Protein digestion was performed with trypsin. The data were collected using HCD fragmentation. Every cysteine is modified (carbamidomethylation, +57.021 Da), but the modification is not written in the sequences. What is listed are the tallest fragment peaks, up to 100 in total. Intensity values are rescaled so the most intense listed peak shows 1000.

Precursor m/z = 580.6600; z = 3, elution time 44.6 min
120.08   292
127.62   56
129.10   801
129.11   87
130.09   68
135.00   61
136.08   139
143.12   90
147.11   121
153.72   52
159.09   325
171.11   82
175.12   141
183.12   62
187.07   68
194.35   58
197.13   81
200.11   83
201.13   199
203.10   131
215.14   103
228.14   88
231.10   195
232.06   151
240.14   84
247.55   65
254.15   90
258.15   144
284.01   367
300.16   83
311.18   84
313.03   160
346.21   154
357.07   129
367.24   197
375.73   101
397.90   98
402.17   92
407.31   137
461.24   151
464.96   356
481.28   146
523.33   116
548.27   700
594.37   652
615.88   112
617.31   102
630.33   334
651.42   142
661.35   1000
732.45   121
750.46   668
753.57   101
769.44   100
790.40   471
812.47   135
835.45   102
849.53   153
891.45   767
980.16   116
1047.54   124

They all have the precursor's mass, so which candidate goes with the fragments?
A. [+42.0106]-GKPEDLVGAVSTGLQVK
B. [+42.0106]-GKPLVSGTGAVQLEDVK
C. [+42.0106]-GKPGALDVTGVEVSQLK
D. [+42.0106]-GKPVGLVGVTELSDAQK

D, namely [+42.0106]-GKPVGLVGVTELSDAQK. For the b and y ions, the match counts are 2 for A, 2 for B, 2 for C and 14 for D.

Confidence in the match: 0.99
Fragment assignments:
- 147.11: y1
- 346.21: y3
- 461.24: y4
- 548.27: y5
- 661.35: y6
- 790.40: y7
- 891.45: y8
- 1047.54: y10
- 228.14: b2
- 481.28: b5
- 594.37: b6
- 750.46: b8
- 375.73: b8^2
- 849.53: b9
- 129.10: y1-18
- 130.09: y1-17
- 258.15: y2-17
- 732.45: b8-18
- 143.12: int. GL-28
- 171.11: int. GL
- 183.12: int. VT-18
- 187.07: int. DA
- 197.13: int. PV
- 200.11: int. AQ
- 201.13: int. VT
- 203.10: int. TE-28
- 231.10: int. TE
- 254.15: int. PVG
- 367.24: int. PVGL
- 402.17: int. SDAQ
- 523.33: int. PVGLVG